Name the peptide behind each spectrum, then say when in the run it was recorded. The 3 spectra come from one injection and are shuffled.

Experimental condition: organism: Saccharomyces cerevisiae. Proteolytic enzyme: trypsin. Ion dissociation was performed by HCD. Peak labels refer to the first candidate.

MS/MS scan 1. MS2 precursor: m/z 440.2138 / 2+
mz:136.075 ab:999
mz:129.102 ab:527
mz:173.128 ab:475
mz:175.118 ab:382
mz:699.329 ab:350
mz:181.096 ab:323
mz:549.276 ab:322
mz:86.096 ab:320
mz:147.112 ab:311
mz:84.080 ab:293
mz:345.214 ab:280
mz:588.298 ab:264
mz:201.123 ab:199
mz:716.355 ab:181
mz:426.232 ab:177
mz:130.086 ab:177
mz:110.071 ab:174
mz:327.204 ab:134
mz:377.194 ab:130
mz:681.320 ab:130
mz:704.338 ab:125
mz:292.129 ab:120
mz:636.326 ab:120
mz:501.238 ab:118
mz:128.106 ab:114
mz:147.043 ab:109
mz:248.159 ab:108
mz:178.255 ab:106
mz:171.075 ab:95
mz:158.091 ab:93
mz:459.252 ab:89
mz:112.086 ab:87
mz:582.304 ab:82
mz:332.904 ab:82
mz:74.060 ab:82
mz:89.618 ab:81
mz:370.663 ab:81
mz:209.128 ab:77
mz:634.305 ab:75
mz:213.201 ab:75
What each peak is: 147.112 y1 +K, 248.159 y2 +T, 345.214 y3 +P, 459.252 y4 +N, 588.298 y5 +E, 716.355 y6 +Q, 292.129 b2 +YQ, 129.102 y1-H2O, 130.086 y1-NH3, 327.204 y3-H2O, 699.329 y6-NH3, 74.060 immonium T, 84.080 immonium K-NH3, 136.075 immonium Y
Top candidate: YQENPTK - near certain, 99%
Recorded at 37.8 min

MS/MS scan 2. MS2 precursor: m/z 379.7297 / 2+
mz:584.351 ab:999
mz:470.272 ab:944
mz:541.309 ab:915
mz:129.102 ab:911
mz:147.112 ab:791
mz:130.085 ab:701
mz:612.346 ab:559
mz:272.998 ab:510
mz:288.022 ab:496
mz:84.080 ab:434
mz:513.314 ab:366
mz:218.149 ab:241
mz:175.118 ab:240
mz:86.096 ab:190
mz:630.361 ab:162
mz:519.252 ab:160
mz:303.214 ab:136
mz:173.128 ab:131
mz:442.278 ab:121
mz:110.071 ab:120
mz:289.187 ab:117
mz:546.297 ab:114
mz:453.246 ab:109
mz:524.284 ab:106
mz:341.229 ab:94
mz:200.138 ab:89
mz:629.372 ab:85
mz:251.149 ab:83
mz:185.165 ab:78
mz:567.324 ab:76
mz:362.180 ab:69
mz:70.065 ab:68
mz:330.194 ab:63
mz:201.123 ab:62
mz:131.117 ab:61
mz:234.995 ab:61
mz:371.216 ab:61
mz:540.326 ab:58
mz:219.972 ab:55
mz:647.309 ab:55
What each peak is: 147.112 y1 +K, 218.149 y2 +A, 289.187 y3 +A, 341.229 b3 +RLA, 470.272 b4 +E, 541.309 b5 +A, 612.346 b6 +A, 129.102 y1-H2O, 130.085 y1-NH3, 200.138 y2-H2O, 201.123 y2-NH3, 453.246 b4-NH3, 524.284 b5-NH3, 442.278 a4, 513.314 a5, 584.351 a6, 371.216 prec-NH3++, 84.080 immonium K-NH3, 86.096 immonium L/I
Top candidate: RLAEAAK - very likely, 90%
Recorded at 29.5 min

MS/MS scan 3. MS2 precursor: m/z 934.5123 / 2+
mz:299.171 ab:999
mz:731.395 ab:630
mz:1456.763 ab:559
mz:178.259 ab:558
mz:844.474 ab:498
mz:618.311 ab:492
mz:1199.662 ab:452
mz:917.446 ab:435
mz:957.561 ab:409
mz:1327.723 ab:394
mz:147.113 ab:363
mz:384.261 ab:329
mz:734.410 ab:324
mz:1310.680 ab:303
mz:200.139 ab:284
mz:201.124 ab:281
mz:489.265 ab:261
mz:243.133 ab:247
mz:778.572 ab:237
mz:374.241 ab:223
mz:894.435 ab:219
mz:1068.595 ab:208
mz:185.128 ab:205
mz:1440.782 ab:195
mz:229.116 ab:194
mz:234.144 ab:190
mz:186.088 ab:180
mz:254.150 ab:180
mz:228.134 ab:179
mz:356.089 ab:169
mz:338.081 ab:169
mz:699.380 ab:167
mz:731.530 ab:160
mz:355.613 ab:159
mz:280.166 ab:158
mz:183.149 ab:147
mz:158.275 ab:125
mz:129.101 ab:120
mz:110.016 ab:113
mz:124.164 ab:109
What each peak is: 147.113 y1 +K, 374.241 y3 +NL, 489.265 y4 +D, 618.311 y5 +E, 731.395 y6 +L, 844.474 y7 +L, 957.561 y8 +L, 1199.662 y10 +NQ, 1327.723 y11 +Q, 1456.763 y12 +E, 185.128 b2 +IA, 299.171 b3 +N, 129.101 y1-H2O, 1068.595 y9-NH3, 1310.680 y11-NH3, 894.435 b8-NH3, 186.088 internal AN, 200.139 internal NI-CO, 228.134 internal NI, 243.133 internal IE
Top candidate: IANIEQNQLLLEDNLK - near certain, 99%
Recorded at 90.9 min